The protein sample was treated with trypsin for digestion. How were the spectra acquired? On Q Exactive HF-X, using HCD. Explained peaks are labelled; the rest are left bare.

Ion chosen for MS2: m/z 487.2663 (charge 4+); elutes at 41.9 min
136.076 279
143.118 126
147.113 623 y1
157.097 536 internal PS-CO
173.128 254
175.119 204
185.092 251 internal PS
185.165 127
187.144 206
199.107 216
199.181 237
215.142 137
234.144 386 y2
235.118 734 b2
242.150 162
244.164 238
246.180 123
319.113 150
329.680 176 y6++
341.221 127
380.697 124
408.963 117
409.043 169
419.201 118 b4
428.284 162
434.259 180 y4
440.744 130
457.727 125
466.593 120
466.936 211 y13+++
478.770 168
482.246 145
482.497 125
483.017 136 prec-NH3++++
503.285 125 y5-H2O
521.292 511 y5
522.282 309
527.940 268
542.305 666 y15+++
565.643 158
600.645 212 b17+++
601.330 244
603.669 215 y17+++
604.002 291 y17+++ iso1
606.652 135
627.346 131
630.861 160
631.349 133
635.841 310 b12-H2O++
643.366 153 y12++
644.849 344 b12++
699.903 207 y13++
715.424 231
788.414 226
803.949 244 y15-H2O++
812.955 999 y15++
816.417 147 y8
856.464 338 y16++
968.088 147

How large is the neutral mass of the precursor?
Take the m/z, subtract 1.00728, multiply what remains by 4, and you get 1945.036 Da.

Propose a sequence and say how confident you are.
HPSPELSRLISAHSSLSK 99%